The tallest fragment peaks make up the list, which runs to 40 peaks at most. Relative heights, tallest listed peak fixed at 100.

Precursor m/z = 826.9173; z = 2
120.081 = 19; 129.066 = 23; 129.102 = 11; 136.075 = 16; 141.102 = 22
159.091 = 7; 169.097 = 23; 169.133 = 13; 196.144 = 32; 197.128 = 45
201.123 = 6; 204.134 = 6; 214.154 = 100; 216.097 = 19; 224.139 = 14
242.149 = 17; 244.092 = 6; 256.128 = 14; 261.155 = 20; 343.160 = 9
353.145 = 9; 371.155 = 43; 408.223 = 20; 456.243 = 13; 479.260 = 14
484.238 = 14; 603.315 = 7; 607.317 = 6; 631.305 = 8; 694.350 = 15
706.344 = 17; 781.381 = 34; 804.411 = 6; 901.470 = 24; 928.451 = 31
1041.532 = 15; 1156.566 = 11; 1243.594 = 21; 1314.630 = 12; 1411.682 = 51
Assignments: 120.08 (immonium F); 129.10 (y1-H2O); 141.10 (internal-PA-CO); 169.10 (internal-PA); 204.13 (y2); 214.15 (a2); 216.10 (internal-SQ); 224.14 (b2-H2O); 242.15 (b2); 256.13 (internal-PAS); 261.16 (y3); 371.16 (internal-PASD); 408.22 (y4); 479.26 (y5); 484.24 (internal-PASDL); 607.32 (y6); 631.31 (internal-PASDLF); 694.35 (y7); 706.34 (y14^2+); 781.38 (y8); 928.45 (y9); 1041.53 (y10); 1156.57 (y11); 1243.59 (y12); 1314.63 (y13); 1411.68 (y14)
Peptide candidates:
1. QIPASDLFSSQAFGGK | confident
Elemental formula: C74H113N19O24; Error: -0.3 ppm; Share of listed intensity explained: 73%; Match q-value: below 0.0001; Observed mass: 1651.820 Da

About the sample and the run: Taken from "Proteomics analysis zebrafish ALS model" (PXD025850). The sample analysed here came from Danio rerio. The sample: material: whole larvae; time: 6 days post fertilization. The proteins had been digested by trypsin. The instrument used was Q Exactive.